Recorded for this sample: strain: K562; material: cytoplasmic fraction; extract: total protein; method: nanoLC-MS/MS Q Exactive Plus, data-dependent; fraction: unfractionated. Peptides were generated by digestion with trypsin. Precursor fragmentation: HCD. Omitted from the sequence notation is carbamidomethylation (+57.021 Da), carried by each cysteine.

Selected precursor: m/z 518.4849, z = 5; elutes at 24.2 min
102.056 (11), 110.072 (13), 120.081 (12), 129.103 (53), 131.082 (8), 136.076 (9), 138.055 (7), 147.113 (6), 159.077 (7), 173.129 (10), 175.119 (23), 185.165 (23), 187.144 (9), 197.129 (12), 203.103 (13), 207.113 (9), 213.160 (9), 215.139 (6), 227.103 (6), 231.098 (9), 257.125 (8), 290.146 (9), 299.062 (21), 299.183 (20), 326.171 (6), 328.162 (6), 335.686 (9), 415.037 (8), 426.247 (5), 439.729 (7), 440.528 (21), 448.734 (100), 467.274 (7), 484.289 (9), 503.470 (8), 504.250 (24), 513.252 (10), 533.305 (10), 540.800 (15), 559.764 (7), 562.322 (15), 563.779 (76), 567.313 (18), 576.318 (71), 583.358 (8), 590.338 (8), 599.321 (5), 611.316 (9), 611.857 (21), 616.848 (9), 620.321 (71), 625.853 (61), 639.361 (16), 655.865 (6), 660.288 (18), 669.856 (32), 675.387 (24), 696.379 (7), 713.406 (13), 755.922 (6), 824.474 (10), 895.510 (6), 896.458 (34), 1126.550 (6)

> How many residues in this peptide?
Residue count: 26.

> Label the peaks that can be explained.
y1 at 175.119; y4 at 533.305; y5^2+ at 335.686; y7 at 896.458; y7^2+ at 448.734; y8^2+ at 513.252; y9 at 1126.550; y9^2+ at 563.779; y10^2+ at 620.321; y11^2+ at 669.856; b3 at 299.183; b5 at 467.274; b7 at 639.361; b8 at 696.379; b9 at 824.474; b10 at 895.510; b13^2+ at 540.800; b14^2+ at 576.318; b15^2+ at 625.853; b16^2+ at 675.387; y7-H2O^2+ at 439.729; y8-H2O^2+ at 504.250; y10-H2O^2+ at 611.316; b14-H2O^2+ at 567.313; b15-H2O^2+ at 616.848; int VI-CO at 185.165; int IT-CO at 187.144; int IT-H2O at 197.129; int TE-CO at 203.103; int VI at 213.160; int IT at 215.139; int EP at 227.103; int TE at 231.098; int AGGA at 257.125; int RPAT at 426.247; immonium E at 102.056; immonium H at 110.072

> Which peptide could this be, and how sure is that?
1) AARPATAGKAGGAAVVITEPEHTKER | near certain

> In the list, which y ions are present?
y1, y4, y5, y7, y8, y9, y10 and y11.